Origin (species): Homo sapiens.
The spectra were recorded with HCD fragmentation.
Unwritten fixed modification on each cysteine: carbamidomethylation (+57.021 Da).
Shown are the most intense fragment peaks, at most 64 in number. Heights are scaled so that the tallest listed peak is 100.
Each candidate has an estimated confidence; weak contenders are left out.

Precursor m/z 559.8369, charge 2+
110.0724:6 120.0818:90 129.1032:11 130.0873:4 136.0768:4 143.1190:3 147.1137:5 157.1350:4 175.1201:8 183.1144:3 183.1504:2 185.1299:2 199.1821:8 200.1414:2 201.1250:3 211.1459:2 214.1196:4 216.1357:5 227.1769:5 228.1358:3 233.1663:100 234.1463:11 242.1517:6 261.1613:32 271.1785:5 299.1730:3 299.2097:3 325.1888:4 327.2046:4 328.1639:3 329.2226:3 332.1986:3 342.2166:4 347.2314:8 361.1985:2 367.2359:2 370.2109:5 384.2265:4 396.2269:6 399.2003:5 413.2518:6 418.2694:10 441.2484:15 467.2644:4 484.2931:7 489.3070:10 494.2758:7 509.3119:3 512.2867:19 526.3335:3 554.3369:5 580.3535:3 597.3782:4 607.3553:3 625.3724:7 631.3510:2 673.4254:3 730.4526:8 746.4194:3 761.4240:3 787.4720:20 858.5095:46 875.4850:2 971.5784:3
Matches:
1) FLAGGIAAAISK 0.99
Modifications: none | Chemical formula: C52H87N13O14 | Monoisotopic mass: 1117.6495 Da | Error: +8.7 ppm | Cleavages seen: 9 of 11 | Source protein: ADP/ATP translocase 3 (SLC25A6, P12236) | Organism: Homo sapiens | Neutral mass: 1117.659 Da | Order not fixed by the main ion series: F1-L2, I6-A7
Ion assignments:
233.1663	a2
120.0818	F immonium
858.5095	y10
261.1613	b2
787.4720	y9
129.1032	y1-H2O
234.1463	y2
418.2694	y4
489.3070	y5
347.2314	y3
730.4526	y8
242.1517	int(LAG)
147.1137	y1
216.1357	y2-H2O
214.1196	int(AAA)
157.1350	int(LA-CO)
327.2046	int(IAAA)
130.0873	y1-NH3
299.1730	int(LAGG)
201.1250	int(IS)
228.1358	int(GGI)
673.4254	y7
329.2226	y3-H2O
332.1986	b3
183.1144	int(IS-H2O)
185.1299	int(LA)